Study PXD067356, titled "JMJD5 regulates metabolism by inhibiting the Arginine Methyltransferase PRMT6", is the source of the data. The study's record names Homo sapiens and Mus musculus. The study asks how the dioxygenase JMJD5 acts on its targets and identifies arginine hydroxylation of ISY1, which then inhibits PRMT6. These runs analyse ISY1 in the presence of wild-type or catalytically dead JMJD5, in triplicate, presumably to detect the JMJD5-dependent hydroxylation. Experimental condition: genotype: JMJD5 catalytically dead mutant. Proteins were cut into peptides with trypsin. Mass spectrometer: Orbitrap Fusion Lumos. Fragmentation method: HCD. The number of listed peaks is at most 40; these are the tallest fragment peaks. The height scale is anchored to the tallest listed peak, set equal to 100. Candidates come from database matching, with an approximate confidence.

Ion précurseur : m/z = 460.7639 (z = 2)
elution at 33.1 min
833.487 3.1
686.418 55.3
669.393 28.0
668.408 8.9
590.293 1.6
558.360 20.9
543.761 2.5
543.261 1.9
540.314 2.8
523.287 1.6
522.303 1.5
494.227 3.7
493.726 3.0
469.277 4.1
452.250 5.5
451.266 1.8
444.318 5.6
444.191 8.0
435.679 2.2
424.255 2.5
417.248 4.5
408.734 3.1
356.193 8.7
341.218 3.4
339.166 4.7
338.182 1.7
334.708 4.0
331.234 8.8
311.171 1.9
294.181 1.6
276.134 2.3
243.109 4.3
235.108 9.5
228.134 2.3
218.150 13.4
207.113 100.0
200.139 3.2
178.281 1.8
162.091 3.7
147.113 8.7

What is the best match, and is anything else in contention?
1. SFQNLLAK | very high, 99%

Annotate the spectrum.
[(147.113, "y1"), (200.139, "y2-H2O"), (207.113, "a2"), (218.150, "y2"), (228.134, "internal-NL"), (235.108, "b2"), (243.109, "internal-QN"), (276.134, "internal-FQ"), (331.234, "y3"), (341.218, "internal-NLL"), (356.193, "internal-QNL"), (408.734, "y7-NH3++"), (417.248, "y7++"), (444.318, "y4"), (452.250, "precursor-NH3++"), (469.277, "internal-QNLL"), (558.360, "y5"), (590.293, "b5"), (669.393, "y6-NH3"), (686.418, "y6"), (833.487, "y7")]